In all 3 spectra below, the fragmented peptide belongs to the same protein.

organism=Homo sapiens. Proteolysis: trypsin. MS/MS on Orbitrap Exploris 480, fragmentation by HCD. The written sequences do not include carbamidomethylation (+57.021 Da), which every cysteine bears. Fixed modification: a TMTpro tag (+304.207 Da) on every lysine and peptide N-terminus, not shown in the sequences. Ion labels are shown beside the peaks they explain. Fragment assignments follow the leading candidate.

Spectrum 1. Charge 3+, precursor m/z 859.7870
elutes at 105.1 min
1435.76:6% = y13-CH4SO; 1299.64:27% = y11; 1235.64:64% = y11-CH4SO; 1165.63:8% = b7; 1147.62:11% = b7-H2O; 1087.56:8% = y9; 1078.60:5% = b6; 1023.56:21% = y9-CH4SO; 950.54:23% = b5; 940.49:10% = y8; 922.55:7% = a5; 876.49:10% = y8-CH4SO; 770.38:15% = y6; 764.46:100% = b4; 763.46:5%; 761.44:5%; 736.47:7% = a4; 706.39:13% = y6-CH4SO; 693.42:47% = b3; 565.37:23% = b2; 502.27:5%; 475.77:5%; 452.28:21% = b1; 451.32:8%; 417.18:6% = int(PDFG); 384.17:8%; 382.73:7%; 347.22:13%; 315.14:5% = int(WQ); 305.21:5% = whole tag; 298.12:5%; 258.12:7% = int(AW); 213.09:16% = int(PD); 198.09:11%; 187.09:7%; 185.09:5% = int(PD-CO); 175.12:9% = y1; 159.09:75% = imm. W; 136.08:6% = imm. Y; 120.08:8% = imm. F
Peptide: FIQAWQSLPDFGISYVM(+15.99)VR 99%

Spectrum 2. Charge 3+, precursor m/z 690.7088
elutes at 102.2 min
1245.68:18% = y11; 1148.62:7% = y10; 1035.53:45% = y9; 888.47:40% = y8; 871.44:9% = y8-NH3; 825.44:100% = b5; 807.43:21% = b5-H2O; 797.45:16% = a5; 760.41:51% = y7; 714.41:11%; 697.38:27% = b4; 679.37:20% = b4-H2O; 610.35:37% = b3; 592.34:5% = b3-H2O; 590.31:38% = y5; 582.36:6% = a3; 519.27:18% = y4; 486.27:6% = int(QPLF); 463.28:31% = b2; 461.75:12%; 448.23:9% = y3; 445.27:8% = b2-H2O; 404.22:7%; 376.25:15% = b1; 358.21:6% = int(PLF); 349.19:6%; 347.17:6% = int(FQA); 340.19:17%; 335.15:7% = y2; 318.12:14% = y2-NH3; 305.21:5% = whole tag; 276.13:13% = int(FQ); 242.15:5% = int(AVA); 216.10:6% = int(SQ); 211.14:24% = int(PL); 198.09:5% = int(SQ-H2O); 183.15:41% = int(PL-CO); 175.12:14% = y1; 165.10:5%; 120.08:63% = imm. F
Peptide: ASFSQPLFQAVAAICR 99%

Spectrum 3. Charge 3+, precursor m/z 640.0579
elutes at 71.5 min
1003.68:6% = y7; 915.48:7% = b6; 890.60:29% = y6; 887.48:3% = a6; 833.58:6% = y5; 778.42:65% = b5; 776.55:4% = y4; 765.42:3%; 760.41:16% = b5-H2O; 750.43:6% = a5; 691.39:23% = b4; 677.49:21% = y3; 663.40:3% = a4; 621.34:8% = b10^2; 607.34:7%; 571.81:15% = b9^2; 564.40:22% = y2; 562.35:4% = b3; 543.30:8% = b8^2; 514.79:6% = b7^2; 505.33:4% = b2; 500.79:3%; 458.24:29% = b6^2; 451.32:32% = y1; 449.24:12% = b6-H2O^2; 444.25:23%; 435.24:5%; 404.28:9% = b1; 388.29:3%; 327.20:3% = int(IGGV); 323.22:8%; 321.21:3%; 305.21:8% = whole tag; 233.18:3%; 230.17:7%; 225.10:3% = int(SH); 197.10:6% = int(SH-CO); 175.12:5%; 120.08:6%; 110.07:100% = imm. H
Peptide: VTGESHIGGVLLK 99%

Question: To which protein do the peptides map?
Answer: Fermitin family homolog 3 (FERMT3, Q86UX7).

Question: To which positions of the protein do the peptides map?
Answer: VTGESHIGGVLLK (36-48), ASFSQPLFQAVAAICR (114-129), FIQAWQSLPDFGISYVMVR (543-561).

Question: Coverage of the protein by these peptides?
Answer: 48 of 667 amino acid residues (7%).